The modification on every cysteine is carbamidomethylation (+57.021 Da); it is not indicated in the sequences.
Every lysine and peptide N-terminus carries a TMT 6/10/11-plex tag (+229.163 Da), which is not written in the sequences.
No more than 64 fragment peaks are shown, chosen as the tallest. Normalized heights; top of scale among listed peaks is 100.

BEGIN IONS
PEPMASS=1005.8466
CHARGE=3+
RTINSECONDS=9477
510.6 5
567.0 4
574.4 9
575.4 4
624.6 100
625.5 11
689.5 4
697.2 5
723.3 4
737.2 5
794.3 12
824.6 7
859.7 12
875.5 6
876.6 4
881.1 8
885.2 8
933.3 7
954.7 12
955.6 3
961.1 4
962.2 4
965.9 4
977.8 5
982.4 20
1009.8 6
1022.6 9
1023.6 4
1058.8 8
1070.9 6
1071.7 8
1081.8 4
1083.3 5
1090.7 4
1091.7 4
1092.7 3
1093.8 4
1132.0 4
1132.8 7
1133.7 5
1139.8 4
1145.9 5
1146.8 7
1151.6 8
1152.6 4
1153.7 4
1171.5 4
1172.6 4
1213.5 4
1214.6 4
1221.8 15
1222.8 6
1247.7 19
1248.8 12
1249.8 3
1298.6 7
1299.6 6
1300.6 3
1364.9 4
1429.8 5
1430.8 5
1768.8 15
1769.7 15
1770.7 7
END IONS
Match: VKEFGIDPQNMFEFWDWVGGR 0.99
Elemental formula: C136[13C]8H205N31[15N]2O36S | Monoisotopic mass: 3014.5155 Da | Intensity explained: 59% | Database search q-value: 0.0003
Fragment assignments:
510.6: b5(2+)
567.0: b6(2+)
574.4: y5
575.4: y5 13C
624.6: b7(2+)
689.5: y6
794.3: b10(2+)
859.7: b11(2+)
875.5: y7
876.6: y7 13C
885.2: y14(2+)
1022.6: y8
1023.6: y8 13C
1132.8: b6
1133.7: b6 13C
1151.6: y9
1152.6: y9 13C
1221.8: b16(2+)
1247.7: b7
1248.8: b7 13C
1298.6: y10
1299.6: y10 13C
1429.8: y11
1430.8: y11 13C
1768.8: y14
1769.7: y14 13C

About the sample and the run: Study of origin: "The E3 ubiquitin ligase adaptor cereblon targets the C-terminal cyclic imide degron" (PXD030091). Species listed for the study: Homo sapiens and Bos taurus. The study maps C-terminal cyclic imide post-translational modifications in proteins and tests whether the E3 ligase adaptor cereblon recognises them as degrons. Proteomes of tissues (red blood cells, bovine lens) and human cell lines were profiled by TMT-labelled quantitative proteomics to see how cereblon regulates these modifications globally. The peptides come from proteins digested with trypsin. MS2 spectra: CID, acquired on Orbitrap Fusion Lumos. The fragment scans are low resolution (about ±0.5 m/z).